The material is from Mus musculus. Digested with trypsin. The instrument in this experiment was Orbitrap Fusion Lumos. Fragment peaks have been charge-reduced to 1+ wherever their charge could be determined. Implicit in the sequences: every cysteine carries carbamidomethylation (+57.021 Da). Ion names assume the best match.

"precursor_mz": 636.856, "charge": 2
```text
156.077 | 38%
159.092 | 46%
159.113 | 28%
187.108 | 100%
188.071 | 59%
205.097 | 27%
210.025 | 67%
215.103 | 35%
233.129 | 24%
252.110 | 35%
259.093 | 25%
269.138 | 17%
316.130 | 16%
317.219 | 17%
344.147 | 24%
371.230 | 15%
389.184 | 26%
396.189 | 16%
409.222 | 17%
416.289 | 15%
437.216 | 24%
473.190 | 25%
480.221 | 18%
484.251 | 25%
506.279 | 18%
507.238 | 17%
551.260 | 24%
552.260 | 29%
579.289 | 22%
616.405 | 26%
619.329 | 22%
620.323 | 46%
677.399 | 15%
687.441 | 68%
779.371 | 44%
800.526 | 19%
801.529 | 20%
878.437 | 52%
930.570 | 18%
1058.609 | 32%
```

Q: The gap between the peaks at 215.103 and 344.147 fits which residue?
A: For a gap of 129.044, the match is glutamate (E), with residue mass 129.043.

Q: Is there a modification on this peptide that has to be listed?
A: The answer is no.

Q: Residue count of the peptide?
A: The peptide has 12 residues.

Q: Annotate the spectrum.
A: y3 +VAK 317.22, y4 +V 416.29, y6 +TV 616.41, y7 +A 687.44, y8 +I 800.53, y10 +EE 1058.61, b2 +DV 215.10, b3 +E 344.15, b4 +E 473.19, a2 187.11, int ATVV 371.23

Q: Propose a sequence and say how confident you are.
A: {"DVEEIATVVVAK": 0.99}

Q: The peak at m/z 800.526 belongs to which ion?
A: The peak at m/z 800.526 is the ion y8, which here means the last 8 residues (IATVVVAK), charge 1+.

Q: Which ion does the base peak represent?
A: m/z: 187.108 | Ion: a2 | Description: the first 2 residues (DV), charge 1+, minus CO

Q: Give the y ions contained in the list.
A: y3, y4, y6, y7, y8 and y10.

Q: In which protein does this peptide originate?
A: Protein LLP homolog (Llph, Q9D945), residues 43 to 54.